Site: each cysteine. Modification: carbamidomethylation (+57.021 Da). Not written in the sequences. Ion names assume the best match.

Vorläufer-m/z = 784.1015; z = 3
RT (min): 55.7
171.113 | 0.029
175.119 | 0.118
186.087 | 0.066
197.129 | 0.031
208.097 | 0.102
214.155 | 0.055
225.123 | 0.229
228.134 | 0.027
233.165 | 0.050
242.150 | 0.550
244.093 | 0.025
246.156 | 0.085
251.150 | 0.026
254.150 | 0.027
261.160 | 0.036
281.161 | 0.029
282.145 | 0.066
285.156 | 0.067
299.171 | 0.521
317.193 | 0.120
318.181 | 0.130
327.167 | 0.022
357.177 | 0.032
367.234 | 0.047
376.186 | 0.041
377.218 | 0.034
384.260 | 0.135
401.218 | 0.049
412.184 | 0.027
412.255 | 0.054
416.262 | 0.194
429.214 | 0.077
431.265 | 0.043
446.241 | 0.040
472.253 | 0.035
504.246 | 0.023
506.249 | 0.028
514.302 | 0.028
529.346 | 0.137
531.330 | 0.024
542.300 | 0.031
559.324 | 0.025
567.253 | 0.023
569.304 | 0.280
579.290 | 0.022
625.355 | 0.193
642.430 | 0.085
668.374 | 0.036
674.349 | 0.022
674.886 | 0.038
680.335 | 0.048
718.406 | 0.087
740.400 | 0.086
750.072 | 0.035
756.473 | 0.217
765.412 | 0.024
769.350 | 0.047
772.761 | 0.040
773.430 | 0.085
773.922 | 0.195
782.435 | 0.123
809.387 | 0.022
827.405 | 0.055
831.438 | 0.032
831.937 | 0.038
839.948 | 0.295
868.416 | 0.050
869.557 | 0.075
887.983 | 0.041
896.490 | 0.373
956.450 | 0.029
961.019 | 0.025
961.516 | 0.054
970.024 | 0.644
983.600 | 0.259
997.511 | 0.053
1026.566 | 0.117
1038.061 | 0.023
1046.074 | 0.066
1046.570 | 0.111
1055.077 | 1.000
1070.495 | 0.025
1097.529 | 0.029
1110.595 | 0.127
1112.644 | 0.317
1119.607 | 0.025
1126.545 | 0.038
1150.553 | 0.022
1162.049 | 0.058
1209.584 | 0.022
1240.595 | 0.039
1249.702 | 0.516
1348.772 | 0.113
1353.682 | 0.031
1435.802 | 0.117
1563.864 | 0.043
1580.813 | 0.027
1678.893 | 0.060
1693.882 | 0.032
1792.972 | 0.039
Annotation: 175.119 y1 +R | 246.156 y2 +A | 317.193 y3 +A | 416.262 y4 +V | 529.346 y5 +I | 642.430 y6 +L | 756.473 y7 +N | 869.557 y8 +I | 983.600 y9 +N | 1112.644 y10 +E | 1249.702 y11 +H | 625.355 y11++ | 1348.772 y12 +V | 674.886 y12++ | 1435.802 y13 +S | 718.406 y13++ | 1563.864 y14 +Q | 782.435 y14++ | 1678.893 y15 +D | 839.948 y15++ | 896.490 y16++ +L | 970.024 y17++ +F | 1026.566 y18++ +L | 1055.077 y19++ +G | 242.150 b2 +LQ | 299.171 b3 +G | 412.255 b4 +L | 559.324 b5 +F | 773.430 y14-H2O++ | 773.922 y14-NH3++ | 831.438 y15-NH3++ | 887.983 y16-NH3++ | 961.019 y17-H2O++ | 961.516 y17-NH3++ | 1046.074 y19-H2O++ | 1046.570 y19-NH3++ | 1110.595 y20-NH3++ | 225.123 b2-NH3 | 281.161 b3-H2O | 282.145 b3-NH3 | 542.300 b5-NH3 | 214.155 a2 | 384.260 a4 | 531.330 a5 | 171.113 internal-GL | 186.087 internal-QG | 228.134 internal-NI | 233.165 internal-LF-CO | 244.093 internal-DQ | 261.160 internal-LF | 318.181 internal-GLF | 357.177 internal-LDQ | 376.186 internal-FLD | 431.265 internal-GLFL | 446.241 internal-QGLF | 504.246 internal-FLDQ | 831.937 y15-NH3++ 13C
Interpretation: LQGLFLDQSVHENINLIVAAR
Estimated confidence: firm
Elemental formula: C105H172N30O31 | Monoisotopic mass: 2349.2805 Da | Intensity explained: 82% | Bonds covered: 19 of 20 | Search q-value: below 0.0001 | Order taken from the database: L1-Q2

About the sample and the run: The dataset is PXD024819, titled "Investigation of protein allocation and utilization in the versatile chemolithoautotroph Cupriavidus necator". The material is from Cupriavidus necator H16. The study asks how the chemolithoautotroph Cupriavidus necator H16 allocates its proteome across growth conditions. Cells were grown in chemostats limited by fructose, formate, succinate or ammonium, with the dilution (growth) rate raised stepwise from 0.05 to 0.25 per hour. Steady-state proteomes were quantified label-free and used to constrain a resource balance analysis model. Enzyme used for proteolysis: trypsin. Instrument: Q Exactive HF, HCD.